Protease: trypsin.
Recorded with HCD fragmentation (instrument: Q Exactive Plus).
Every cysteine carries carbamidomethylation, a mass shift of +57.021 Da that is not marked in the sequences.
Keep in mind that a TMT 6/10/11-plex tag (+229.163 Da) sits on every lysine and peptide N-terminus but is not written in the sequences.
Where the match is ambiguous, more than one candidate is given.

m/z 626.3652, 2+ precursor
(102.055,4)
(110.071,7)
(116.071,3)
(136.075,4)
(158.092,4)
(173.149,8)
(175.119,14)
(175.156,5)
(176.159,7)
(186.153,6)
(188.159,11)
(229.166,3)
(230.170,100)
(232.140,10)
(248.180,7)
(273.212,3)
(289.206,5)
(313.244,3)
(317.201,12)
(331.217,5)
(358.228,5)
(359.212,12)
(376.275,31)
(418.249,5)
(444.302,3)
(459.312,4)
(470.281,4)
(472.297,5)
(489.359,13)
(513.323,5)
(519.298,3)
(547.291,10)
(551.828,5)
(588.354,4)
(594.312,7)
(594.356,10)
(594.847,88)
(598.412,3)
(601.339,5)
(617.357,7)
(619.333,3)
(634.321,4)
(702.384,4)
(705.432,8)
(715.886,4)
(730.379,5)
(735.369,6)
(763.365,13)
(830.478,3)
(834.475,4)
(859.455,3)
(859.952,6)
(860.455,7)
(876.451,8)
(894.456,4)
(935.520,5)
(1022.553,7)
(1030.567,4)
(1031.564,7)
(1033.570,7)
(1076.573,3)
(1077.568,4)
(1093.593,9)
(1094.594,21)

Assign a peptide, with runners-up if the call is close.
STESELK
Conf.: fairly confident, 90%

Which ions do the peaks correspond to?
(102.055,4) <immonium E>
(110.071,7) <unassigned>
(116.071,3) <unassigned>
(136.075,4) <unassigned>
(158.092,4) <unassigned>
(173.149,8) <unassigned>
(175.119,14) <unassigned>
(175.156,5) <unassigned>
(176.159,7) <unassigned>
(186.153,6) <unassigned>
(188.159,11) <unassigned>
(229.166,3) <unassigned>
(230.170,100) <whole tag>
(232.140,10) <unassigned>
(248.180,7) <unassigned>
(273.212,3) <unassigned>
(289.206,5) <a1>
(313.244,3) <unassigned>
(317.201,12) <b1>
(331.217,5) <unassigned>
(358.228,5) <unassigned>
(359.212,12) <unassigned>
(376.275,31) <y1>
(418.249,5) <b2>
(444.302,3) <unassigned>
(459.312,4) <unassigned>
(470.281,4) <unassigned>
(472.297,5) <unassigned>
(489.359,13) <y2>
(513.323,5) <unassigned>
(519.298,3) <a3>
(547.291,10) <b3>
(551.828,5) <unassigned>
(588.354,4) <unassigned>
(594.312,7) <unassigned>
(594.356,10) <unassigned>
(594.847,88) <unassigned>
(598.412,3) <unassigned>
(601.339,5) <unassigned>
(617.357,7) <p-H2O 2+>
(619.333,3) <unassigned>
(634.321,4) <b4>
(702.384,4) <unassigned>
(705.432,8) <y4>
(715.886,4) <unassigned>
(730.379,5) <unassigned>
(735.369,6) <a5>
(763.365,13) <b5>
(830.478,3) <unassigned>
(834.475,4) <y5>
(859.455,3) <unassigned>
(859.952,6) <unassigned>
(860.455,7) <unassigned>
(876.451,8) <b6>
(894.456,4) <unassigned>
(935.520,5) <y6>
(1022.553,7) <unassigned>
(1030.567,4) <unassigned>
(1031.564,7) <unassigned>
(1033.570,7) <unassigned>
(1076.573,3) <unassigned>
(1077.568,4) <unassigned>
(1093.593,9) <unassigned>
(1094.594,21) <unassigned>